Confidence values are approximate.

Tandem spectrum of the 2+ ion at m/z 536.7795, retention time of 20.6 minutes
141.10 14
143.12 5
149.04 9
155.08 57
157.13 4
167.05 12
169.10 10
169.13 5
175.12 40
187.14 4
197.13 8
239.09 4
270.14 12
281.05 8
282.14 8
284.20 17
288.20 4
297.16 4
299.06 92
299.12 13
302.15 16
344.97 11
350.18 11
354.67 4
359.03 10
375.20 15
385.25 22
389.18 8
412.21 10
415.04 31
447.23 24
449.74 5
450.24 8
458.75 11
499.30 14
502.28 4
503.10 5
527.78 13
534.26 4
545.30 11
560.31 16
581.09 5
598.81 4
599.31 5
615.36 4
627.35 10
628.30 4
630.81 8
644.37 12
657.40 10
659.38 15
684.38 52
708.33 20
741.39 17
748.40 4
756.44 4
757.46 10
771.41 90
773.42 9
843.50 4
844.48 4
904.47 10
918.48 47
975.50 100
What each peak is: 155.08 (b2), 175.12 (y1), 288.20 (y2), 302.15 (b3), 385.25 (y3), 389.18 (b4), 499.30 (y4), 527.78 (prec-H2O^2+), 627.35 (y5), 684.38 (y6), 771.41 (y7), 918.48 (y8), 975.50 (y9)
Top candidate: PGFSGQNPLR, probability 99%
Modified residues: none; Monoisotopic mass: 1071.5461 Da; Precursor error: -1.6 ppm; Explained intensity: 46%; Cleavages seen: 9 of 9; Source protein: Purine nucleoside phosphorylase (PNP, P00491); Neutral mass: 1071.544 Da; Order taken from the database: none

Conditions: Sampled organism(s): Homo sapiens. Fragmentation method: HCD.